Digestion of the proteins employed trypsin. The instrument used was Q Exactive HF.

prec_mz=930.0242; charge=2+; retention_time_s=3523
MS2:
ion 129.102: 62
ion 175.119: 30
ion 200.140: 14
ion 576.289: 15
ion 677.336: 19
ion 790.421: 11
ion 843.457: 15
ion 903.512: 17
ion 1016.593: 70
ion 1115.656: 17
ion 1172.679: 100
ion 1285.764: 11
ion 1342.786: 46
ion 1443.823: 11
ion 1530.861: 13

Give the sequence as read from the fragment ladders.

Precursor m/z 930.0242, charge 2+, neutral mass 1858.034 Da.

For the y series, read from the C-terminus and start from water plus a proton (19.018):
y1 175.119: +156.101 = R
y ion 576.289: +401.170 = an open gap
y ion 677.336: +101.047 = T
y ion 790.421: +113.085 = L/I
y ion 903.512: +113.091 = L/I
y ion 1016.593: +113.081 = L/I
y ion 1115.656: +99.063 = V
y ion 1172.679: +57.023 = G
y ion 1285.764: +113.085 = L/I
y ion 1342.786: +57.022 = G
y ion 1443.823: +101.037 = T
y ion 1530.861: +87.038 = S
MH+ minus the last y ion: 328.18 = an open gap

b series, read from the N-terminus, starting from a proton (1.007):
b2 200.140: +199.133 = a gap consistent with A + K
b ion 843.457: +643.317 = an open gap

b 200.140 plus y 1530.861 differs from the neutral mass plus two protons by 129.05 = E

So far the sequence reads <gap 199.133>ESTGLGVLLLT<gap 401.170>R, with masses in place of the unread parts. Each L may be isoleucine.

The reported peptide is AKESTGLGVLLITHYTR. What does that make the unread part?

199.133: AK, 199.132 by calculation
401.170: HYT, 401.170 by calculation
Total: 1858.031 Da calculated, 1858.034 Da from the precursor.

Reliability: secure
Matched peaks: 175.119: y(1); 200.140: b(2); 576.289: y(4); 677.336: y(5); 790.421: y(6); 843.457: b(9); 903.512: y(7); 1016.593: y(8); 1115.656: y(9); 1172.679: y(10); 1285.764: y(11); 1342.786: y(12); 1443.823: y(13); 1530.861: y(14)